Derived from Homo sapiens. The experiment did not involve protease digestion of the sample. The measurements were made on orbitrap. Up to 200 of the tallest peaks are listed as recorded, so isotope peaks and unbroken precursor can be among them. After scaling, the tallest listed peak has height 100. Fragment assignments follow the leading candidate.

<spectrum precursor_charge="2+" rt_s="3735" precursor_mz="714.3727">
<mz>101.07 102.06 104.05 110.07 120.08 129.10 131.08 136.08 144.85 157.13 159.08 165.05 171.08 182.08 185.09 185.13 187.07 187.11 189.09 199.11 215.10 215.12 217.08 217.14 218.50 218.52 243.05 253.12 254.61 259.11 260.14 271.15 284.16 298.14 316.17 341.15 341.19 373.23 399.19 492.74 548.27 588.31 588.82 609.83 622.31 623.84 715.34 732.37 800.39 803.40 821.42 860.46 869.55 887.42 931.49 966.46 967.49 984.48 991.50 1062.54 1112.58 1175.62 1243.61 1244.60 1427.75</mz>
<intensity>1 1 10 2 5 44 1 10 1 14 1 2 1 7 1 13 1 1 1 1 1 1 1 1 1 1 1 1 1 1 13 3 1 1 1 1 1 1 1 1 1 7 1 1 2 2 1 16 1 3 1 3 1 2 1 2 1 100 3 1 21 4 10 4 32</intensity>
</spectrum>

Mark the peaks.
182.08 is y1 +Y, 253.12 is y2 +A, 800.39 is y6, 887.42 is y7 +S, 984.48 is y8 +P, 492.74 is y8 2+, 1112.58 is y9 +K, 1243.61 is y10 +M, 622.31 is y10 2+, 185.13 is b2 +AL, 316.17 is b3 +M, 1175.62 is b10, 588.31 is b10 2+, 623.84 is b11 2+ +A, 966.46 is y8-H2O, 548.27 is y9-NH3 2+, 157.13 is a2, 159.08 is int(DA-CO), 185.09 is int(PS), 187.07 is int(DA), 260.14 is int(MK), 341.19 is int(PSR), 732.37 is int(PSRLYD), 104.05 is imm. M, 136.08 is imm. Y, 588.82 is b10 2+ 13C

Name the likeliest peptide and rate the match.
ALMKPSRLYDAY - 99%